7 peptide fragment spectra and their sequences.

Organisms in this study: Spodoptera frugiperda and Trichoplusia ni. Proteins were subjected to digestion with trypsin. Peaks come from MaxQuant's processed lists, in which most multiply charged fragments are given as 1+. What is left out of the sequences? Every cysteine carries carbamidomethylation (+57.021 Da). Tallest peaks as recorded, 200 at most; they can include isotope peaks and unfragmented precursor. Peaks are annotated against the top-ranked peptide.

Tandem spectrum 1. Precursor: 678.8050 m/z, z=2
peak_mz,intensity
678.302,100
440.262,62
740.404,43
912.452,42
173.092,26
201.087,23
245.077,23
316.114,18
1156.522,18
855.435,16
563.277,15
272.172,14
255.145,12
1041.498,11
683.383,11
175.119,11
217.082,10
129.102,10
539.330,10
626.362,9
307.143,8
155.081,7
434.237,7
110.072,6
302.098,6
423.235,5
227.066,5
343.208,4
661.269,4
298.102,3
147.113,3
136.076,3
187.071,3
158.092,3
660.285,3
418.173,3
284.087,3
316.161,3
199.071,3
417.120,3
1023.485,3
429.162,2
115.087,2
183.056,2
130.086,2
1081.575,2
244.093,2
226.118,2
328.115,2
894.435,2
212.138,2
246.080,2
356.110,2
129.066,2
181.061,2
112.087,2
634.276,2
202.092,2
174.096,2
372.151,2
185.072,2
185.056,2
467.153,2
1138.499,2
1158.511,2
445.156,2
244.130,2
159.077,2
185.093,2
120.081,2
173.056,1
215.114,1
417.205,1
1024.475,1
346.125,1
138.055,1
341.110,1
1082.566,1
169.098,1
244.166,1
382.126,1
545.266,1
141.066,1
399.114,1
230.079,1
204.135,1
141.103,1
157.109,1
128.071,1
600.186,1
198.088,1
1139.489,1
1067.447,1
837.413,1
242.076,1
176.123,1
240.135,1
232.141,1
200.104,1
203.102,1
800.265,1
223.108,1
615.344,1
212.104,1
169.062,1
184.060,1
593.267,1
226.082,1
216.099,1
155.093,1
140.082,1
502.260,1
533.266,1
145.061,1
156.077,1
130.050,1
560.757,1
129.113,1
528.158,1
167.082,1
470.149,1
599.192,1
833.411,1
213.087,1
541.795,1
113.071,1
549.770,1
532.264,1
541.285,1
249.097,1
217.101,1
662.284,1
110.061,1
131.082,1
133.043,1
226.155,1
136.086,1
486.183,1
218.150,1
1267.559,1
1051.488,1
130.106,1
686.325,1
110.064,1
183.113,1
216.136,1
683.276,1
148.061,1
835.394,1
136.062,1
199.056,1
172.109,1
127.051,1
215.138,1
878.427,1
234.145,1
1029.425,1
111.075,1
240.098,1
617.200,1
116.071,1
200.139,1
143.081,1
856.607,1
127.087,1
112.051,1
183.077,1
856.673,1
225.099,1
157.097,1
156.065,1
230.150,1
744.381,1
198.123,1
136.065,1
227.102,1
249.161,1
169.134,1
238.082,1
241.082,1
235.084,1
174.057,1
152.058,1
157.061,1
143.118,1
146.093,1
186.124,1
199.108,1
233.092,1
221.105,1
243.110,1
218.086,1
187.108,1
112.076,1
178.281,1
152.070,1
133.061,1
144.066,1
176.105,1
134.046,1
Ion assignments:
175.119: y1 +R
272.172: y2 +P
343.208: y3 +A
440.262: y4 +P
539.330: y5 +V
626.362: y6 +S
683.383: y7 +G
740.404: y8 +G
855.435: y9 +D
912.452: y10 +G
1041.498: y11 +E
1156.522: y12 +D
201.087: b2 +AE
316.114: b3 +D
445.156: b4 +E
617.200: b6 +GD
157.109: y1-H2O
158.092: y1-NH3
255.145: y2-NH3
423.235: y4-NH3
894.435: y10-H2O
1023.485: y11-H2O
1024.475: y11-NH3
1139.489: y12-NH3
1267.559: y13-H2O
634.276: y13-H2O 2+
183.077: b2-H2O
298.102: b3-H2O
599.192: b6-H2O
800.265: b9-H2O
173.092: a2
127.051: int. GS-H2O
141.103: int. PA-CO
145.061: int. GS
159.077: int. EG-CO
169.062: int. EG-H2O
169.098: int. PA
173.056: int. GD
187.071: int. EG
187.108: int. SV
217.082: int. ED-CO
226.118: int. GSV-H2O
227.066: int. ED-H2O
230.079: int. GDG
244.130: int. GSV
245.077: int. ED
284.087: int. DEG-H2O
302.098: int. DEG
112.087: immonium R-NH3
129.113: immonium R
174.096: a2 isotope
176.123: y1 isotope
202.092: b2 isotope
218.086: int. ED-CO isotope
246.080: int. ED isotope
Rank 1: AEDEGDGGSVPAPR (secure, 99%)
Explained intensity: 61%; Cleavages seen: 12 of 13; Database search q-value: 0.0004

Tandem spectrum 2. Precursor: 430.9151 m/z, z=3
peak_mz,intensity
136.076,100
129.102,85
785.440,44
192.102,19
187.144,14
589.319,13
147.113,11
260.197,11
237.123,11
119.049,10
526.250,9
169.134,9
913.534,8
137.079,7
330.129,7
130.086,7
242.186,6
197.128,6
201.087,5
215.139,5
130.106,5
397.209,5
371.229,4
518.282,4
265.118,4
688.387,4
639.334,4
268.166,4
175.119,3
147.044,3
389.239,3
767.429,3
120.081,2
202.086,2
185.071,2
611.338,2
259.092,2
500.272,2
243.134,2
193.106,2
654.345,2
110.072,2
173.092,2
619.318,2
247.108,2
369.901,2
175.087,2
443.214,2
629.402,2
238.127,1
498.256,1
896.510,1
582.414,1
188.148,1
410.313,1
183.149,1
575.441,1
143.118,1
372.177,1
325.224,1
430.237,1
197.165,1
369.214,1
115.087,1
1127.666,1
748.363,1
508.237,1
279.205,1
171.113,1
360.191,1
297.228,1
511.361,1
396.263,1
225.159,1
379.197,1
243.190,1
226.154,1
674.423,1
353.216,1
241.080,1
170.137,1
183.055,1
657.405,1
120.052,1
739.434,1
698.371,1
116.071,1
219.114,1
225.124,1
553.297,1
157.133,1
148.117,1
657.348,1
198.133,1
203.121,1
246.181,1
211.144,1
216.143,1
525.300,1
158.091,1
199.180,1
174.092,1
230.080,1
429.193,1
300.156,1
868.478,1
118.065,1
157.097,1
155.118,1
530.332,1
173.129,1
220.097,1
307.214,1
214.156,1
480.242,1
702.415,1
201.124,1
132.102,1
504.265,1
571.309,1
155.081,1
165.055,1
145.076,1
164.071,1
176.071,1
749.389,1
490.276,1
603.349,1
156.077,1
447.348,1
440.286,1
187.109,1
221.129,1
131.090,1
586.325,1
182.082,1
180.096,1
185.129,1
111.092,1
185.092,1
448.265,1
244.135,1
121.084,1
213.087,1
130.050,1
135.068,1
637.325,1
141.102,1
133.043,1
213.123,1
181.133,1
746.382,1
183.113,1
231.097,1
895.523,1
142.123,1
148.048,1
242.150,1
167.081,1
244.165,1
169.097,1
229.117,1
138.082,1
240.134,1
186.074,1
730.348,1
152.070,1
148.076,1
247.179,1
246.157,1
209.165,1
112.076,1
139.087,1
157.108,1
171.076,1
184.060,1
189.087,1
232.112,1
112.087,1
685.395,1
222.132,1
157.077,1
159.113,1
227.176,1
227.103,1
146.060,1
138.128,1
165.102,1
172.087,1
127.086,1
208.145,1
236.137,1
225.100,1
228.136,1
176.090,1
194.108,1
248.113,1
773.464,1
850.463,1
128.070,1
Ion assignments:
147.113: y1 +K
260.197: y2 +L
389.239: y3 +E
518.282: y4 +E
589.319: y5 +A
688.387: y6 +V
785.440: y7 +P
913.534: y8 +K
1127.666: y10 +TL
265.118: b2 +YT
603.349: b5 +LKP
702.415: b6 +V
129.102: y1-H2O
130.086: y1-NH3
242.186: y2-H2O
371.229: y3-H2O
500.272: y4-H2O
571.309: y5-H2O
767.429: y7-H2O
895.523: y8-H2O
896.510: y8-NH3
448.265: y8-H2O 2+
247.108: b2-H2O
360.191: b3-H2O
586.325: b5-NH3
685.395: b6-NH3
237.123: a2
674.423: a6
143.118: int. VA-CO
169.134: int. PV-CO
171.113: int. VA
173.092: int. AE-CO
187.144: int. TL-CO
197.128: int. PV
201.087: int. AE
215.139: int. TL
225.124: int. EL-H2O
226.154: int. KP
231.097: int. EE-CO
241.080: int. EE-H2O
243.134: int. EL
259.092: int. EE
268.166: int. PVA
300.156: int. VAE
325.224: int. KPV
330.129: int. AEE
372.177: int. EEL
396.263: int. KPVA
397.209: int. PVAE
440.286: int. TLKP
443.214: int. AEEL
526.250: int. PVAEE
639.334: int. PVAEEL
136.076: immonium Y
130.106: y1-H2O isotope
131.090: y1-NH3 isotope
137.079: immonium Y isotope
138.082: immonium Y 2nd isotope
148.117: y1 isotope
170.137: int. PV-CO isotope
188.148: int. TL-CO isotope
198.133: int. PV isotope
216.143: int. TL isotope
238.127: a2 isotope
243.190: y2-H2O isotope
244.135: int. EL isotope
248.113: b2-H2O isotope
Rank 1: YTLKPVAEELK (secure, 99%)
Explained intensity: 80%; Cleavages seen: 10 of 10; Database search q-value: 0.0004

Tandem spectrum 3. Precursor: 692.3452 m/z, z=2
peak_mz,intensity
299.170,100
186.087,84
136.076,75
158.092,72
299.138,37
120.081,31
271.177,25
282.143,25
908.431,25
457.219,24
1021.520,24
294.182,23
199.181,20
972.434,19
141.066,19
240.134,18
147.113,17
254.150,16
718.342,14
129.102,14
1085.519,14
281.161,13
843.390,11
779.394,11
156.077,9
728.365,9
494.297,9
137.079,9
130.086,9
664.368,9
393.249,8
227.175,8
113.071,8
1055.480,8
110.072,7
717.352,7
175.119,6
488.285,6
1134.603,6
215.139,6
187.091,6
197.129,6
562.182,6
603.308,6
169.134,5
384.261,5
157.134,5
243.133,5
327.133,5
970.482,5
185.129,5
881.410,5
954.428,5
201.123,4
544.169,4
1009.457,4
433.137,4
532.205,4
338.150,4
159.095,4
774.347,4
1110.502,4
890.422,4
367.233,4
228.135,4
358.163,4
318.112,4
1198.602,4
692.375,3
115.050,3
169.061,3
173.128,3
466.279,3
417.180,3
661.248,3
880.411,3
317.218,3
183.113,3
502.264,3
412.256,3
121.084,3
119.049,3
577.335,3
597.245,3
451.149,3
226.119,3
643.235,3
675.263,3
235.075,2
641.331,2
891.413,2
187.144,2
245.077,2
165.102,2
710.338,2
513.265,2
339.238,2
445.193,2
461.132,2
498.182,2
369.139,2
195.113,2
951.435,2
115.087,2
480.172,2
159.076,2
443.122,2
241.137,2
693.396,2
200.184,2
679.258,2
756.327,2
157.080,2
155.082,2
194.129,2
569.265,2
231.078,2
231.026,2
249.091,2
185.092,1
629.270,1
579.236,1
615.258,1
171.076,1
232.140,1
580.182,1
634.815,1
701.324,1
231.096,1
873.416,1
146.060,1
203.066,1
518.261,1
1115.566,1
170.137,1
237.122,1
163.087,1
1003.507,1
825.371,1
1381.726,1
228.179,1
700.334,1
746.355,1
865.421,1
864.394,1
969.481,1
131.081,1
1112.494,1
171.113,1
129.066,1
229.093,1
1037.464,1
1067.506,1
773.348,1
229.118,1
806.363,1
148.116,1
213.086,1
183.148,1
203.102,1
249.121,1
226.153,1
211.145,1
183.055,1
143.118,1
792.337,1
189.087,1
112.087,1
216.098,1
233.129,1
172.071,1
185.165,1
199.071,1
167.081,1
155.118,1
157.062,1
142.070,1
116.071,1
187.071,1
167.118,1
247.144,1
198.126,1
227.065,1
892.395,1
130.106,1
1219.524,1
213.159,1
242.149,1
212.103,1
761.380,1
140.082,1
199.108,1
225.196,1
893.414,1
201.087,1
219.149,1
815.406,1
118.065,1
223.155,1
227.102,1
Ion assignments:
147.113: y1 +K
294.182: y2 +F
393.249: y3 +V
494.297: y4 +T
641.331: y5 +M(ox)
728.365: y6 +S
843.390: y7 +D
972.434: y8 +E
1085.519: y9 +L
1198.602: y10 +L
186.087: b2 +NA
299.170: b3 +L
412.256: b4 +L
129.102: y1-H2O
130.086: y1-NH3
577.335: y5-CH4SO
664.368: y6-CH4SO
779.394: y7-CH4SO
908.431: y8-CH4SO
954.428: y8-H2O
1021.520: y9-CH4SO
1067.506: y9-H2O
1134.603: y10-CH4SO
169.061: b2-NH3
281.161: b3-H2O
282.143: b3-NH3
158.092: a2
271.177: a3
384.261: a4
157.134: int. AL-CO
173.128: int. TV-CO
183.113: int. TV-H2O
185.129: int. AL
199.181: int. LL-CO
201.123: int. TV
203.066: int. DS
215.139: int. LE-CO
219.149: int. VF-CO
227.065: int. ED-H2O
227.175: int. LL
231.078: int. M(ox)T-H2O
235.075: int. SM(ox)
243.133: int. LE
245.077: int. ED
247.144: int. VF
249.091: int. M(ox)T
358.163: int. LED
445.193: int. LEDS
451.149: int. DSM(ox)T
120.081: immonium F
121.084: immonium F isotope
130.106: y1-H2O isotope
148.116: y1 isotope
159.095: a2 isotope
187.091: b2 isotope
200.184: int. LL-CO isotope
228.179: int. LL isotope
Rank 1: NALLEDSM(ox)TVFK (secure, 99%)
Explained intensity: 57%; Cleavages seen: 10 of 11; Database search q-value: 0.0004

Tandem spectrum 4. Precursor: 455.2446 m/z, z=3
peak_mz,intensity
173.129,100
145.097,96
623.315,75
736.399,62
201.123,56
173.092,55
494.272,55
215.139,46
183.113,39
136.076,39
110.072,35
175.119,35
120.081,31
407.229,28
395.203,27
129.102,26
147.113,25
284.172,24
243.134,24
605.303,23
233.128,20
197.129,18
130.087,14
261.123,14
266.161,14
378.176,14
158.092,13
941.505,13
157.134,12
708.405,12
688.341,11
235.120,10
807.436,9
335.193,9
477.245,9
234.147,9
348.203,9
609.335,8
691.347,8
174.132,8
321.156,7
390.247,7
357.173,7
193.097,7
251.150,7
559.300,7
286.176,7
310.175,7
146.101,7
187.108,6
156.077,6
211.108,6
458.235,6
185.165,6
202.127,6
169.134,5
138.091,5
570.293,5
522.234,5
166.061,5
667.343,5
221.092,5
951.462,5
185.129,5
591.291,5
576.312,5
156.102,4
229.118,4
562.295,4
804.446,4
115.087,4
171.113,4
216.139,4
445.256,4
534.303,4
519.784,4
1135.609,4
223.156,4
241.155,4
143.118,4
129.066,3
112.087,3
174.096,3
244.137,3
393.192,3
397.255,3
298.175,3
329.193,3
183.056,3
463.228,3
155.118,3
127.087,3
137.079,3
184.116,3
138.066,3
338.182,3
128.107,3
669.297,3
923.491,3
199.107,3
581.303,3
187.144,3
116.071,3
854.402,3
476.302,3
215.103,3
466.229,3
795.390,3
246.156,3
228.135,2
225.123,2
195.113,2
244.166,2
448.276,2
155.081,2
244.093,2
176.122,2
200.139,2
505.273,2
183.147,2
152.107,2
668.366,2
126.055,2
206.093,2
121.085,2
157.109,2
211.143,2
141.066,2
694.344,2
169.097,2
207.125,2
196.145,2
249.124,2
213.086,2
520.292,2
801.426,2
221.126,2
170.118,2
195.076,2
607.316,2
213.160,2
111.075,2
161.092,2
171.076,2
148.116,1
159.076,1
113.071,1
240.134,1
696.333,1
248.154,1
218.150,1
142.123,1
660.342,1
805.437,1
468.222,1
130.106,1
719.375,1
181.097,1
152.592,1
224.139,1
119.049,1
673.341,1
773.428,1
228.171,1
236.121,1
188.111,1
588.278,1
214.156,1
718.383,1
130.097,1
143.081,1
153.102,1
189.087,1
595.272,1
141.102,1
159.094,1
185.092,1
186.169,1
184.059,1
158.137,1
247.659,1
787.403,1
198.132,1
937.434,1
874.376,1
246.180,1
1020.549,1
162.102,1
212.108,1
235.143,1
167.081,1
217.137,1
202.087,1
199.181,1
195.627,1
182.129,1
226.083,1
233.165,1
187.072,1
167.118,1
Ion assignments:
147.113: y1 +K
234.147: y2 +S
335.193: y3 +T
448.276: y4 +I
804.446: y7 +LNE
941.505: y8 +H
519.784: y9 2+ +P
1135.609: y10 +P
229.118: b2 +EV
787.403: b7
129.102: y1-H2O
130.087: y1-NH3
923.491: y8-H2O
1020.549: y9-H2O
609.335: y11-NH3 2+
211.108: b2-H2O
201.123: a2
298.175: a3
110.072: immonium H
111.075: immonium H isotope
130.106: y1-H2O isotope
148.116: y1 isotope
202.127: a2 isotope
Rank 1: EVPPHLNEITSK (probable, 90%)
Explained intensity: 15%; Cleavages seen: 9 of 11; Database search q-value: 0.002

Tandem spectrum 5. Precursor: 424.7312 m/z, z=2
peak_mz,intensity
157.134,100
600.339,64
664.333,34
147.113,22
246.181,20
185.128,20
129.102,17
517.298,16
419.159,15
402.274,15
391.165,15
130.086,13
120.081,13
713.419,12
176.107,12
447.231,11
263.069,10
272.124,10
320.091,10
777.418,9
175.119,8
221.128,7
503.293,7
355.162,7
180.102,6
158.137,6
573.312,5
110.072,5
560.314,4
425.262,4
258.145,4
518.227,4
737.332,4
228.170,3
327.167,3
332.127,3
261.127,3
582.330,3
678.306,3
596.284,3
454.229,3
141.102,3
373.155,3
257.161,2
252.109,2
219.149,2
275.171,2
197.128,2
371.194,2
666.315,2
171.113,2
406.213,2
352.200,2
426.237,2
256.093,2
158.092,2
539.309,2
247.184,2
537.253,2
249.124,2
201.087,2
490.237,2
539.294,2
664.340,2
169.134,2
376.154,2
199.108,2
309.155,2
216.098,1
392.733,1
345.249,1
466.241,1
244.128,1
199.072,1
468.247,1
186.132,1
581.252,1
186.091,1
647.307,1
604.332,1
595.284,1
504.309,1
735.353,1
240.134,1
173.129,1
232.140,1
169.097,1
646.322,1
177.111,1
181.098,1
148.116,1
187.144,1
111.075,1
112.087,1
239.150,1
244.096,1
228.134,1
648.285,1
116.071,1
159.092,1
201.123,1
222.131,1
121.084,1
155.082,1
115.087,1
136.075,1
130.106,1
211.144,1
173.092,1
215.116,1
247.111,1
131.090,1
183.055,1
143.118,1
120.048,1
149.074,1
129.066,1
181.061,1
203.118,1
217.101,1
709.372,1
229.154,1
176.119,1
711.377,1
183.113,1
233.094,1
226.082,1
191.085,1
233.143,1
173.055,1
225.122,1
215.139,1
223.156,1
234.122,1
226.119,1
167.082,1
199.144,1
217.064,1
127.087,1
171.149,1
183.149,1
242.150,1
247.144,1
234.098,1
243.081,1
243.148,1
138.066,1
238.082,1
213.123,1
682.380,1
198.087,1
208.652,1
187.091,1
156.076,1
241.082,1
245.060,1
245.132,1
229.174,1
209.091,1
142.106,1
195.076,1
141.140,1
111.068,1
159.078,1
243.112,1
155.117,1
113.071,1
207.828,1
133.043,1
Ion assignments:
147.113: y1 +K
246.181: y2 +V
345.249: y3 +V
402.274: y4 +G
517.298: y5 +D
664.333: y6 +M(ox)
777.418: y7 +L
185.128: b2 +AL
129.102: y1-H2O
130.086: y1-NH3
228.170: y2-H2O
229.154: y2-NH3
600.339: y6-CH4SO
646.322: y6-H2O
647.307: y6-NH3
713.419: y7-CH4SO
157.134: a2
392.733: parent-CH4SO 2+
171.149: int. VV-CO
173.055: int. DG
199.144: int. VV
261.127: int. LM(ox)
263.069: int. M(ox)D
272.124: int. DGV
320.091: int. M(ox)DG
371.194: int. DGVV
376.154: int. LM(ox)D
419.159: int. M(ox)DGV
130.106: y1-H2O isotope
131.090: y1-NH3 isotope
148.116: y1 isotope
158.137: a2 isotope
186.132: b2 isotope
229.174: y2-H2O isotope
247.184: y2 isotope
Rank 1: ALM(ox)DGVVK (secure, 99%)
Explained intensity: 64%; Cleavages seen: 7 of 7; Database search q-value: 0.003

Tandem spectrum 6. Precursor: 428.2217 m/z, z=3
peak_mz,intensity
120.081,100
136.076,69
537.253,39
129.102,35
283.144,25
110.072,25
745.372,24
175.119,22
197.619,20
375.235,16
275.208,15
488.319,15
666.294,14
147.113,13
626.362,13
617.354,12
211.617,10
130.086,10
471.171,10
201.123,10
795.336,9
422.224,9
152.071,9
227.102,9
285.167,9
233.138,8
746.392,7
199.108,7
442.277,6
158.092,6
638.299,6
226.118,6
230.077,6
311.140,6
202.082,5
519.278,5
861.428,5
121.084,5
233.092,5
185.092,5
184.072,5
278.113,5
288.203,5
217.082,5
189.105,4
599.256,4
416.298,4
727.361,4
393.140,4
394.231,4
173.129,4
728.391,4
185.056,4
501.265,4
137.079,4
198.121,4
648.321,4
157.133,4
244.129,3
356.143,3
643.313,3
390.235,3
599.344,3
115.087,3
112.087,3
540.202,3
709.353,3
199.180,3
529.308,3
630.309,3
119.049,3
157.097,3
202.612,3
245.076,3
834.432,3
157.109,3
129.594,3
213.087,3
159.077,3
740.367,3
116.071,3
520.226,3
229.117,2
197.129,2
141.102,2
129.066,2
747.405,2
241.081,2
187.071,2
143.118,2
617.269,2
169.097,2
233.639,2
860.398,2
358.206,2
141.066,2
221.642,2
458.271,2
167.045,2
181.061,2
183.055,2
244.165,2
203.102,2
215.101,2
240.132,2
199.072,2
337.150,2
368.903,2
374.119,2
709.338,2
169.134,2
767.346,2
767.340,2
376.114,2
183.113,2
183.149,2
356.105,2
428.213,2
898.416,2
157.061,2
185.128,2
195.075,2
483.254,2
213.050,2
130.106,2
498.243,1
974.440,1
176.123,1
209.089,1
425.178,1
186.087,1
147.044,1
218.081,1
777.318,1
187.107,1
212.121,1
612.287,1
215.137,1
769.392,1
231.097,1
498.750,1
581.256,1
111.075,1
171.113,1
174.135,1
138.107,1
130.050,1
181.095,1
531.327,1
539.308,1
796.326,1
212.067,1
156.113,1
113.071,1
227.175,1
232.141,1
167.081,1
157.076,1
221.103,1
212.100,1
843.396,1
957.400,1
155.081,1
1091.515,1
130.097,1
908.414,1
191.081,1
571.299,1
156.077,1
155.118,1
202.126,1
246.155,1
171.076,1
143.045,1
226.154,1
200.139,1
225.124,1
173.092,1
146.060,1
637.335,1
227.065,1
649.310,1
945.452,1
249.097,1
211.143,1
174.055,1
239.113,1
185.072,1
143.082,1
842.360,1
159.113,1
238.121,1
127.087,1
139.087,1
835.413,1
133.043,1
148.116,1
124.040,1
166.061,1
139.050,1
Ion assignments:
175.119: y1 +R
288.203: y2 +L
375.235: y3 +S
488.319: y4 +L
861.428: y7 +DEE
285.167: b2 +RQ
422.224: b3 +H
211.617: b3 2+
537.253: b4 +D
666.294: b5 +E
795.336: b6 +E
908.414: b7 +L
157.109: y1-H2O
158.092: y1-NH3
358.206: y3-NH3
728.391: y6-H2O
202.612: b3-H2O 2+
203.102: b3-NH3 2+
520.226: b4-NH3
1091.515: b9-NH3
394.231: a3
638.299: a5
767.340: a6
374.119: int. DEE
110.072: immonium H
112.087: immonium R-NH3
111.075: immonium H isotope
176.123: y1 isotope
Rank 1: RQHDEELSLR (secure, 99%)
Explained intensity: 24%; Cleavages seen: 8 of 9; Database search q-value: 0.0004

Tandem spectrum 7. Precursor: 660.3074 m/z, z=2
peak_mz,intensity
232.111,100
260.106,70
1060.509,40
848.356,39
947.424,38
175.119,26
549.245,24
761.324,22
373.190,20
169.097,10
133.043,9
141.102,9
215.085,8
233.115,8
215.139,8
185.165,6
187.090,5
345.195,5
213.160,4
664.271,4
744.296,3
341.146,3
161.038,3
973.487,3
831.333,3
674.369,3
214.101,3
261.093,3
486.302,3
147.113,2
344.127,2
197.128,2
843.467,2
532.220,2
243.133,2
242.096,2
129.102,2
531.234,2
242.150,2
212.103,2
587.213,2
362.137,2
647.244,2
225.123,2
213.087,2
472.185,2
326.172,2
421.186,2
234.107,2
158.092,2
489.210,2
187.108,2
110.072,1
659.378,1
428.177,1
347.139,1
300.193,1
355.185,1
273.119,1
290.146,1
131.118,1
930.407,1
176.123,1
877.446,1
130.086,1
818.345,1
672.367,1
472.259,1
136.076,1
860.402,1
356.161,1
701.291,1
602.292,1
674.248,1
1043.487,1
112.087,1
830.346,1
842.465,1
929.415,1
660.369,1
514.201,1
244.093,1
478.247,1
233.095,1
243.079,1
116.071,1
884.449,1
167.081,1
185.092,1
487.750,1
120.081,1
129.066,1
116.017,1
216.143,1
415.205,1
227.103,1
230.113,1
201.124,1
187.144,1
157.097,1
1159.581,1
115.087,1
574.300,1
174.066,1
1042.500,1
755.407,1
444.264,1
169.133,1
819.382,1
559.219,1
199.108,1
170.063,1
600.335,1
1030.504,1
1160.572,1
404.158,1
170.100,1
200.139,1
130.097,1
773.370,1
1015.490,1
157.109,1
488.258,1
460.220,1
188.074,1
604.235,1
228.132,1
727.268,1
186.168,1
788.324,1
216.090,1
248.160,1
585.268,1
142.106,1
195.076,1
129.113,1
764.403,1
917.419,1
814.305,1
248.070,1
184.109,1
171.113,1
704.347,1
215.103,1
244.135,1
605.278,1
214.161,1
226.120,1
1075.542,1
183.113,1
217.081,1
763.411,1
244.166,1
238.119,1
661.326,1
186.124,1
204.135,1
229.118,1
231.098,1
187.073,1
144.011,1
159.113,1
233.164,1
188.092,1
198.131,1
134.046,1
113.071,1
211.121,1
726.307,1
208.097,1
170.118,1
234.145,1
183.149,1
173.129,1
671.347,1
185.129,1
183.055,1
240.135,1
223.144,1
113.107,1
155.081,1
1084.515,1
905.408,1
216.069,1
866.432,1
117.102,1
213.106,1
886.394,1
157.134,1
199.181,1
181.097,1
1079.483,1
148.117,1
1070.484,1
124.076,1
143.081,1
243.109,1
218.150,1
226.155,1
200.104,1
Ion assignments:
175.119: y1 +R
290.146: y2 +D
421.186: y3 +M
549.245: y4 +Q
664.271: y5 +D
761.324: y6 +P
848.356: y7 +S
947.424: y8 +V
1060.509: y9 +I
1159.581: y10 +V
260.106: b2 +CV
373.190: b3 +I
472.259: b4 +V
157.109: y1-H2O
158.092: y1-NH3
273.119: y2-NH3
404.158: y3-NH3
531.234: y4-H2O
532.220: y4-NH3
647.244: y5-NH3
744.296: y6-NH3
830.346: y7-H2O
831.333: y7-NH3
929.415: y8-H2O
1042.500: y9-H2O
1043.487: y9-NH3
242.096: b2-H2O
133.043: a1
232.111: a2
345.195: a3
444.264: a4
157.097: int. SP-CO
159.113: int. VS-CO
167.081: int. SP-H2O
169.097: int. VS-H2O
185.092: int. SP
185.165: int. VI-CO
187.108: int. VS
213.087: int. PD
213.160: int. VI
244.093: int. DQ
300.193: int. IVS
341.146: int. PDQ
428.177: int. SPDQ
472.185: int. PDQM
587.213: int. PDQMD
112.087: immonium R-NH3
129.113: immonium R
134.046: a1 isotope
170.100: int. VS-H2O isotope
176.123: y1 isotope
186.168: int. VI-CO isotope
214.161: int. VI isotope
233.115: a2 isotope
Rank 1: CVIVSPDQMDR (secure, 99%)
Explained intensity: 77%; Cleavages seen: 10 of 10; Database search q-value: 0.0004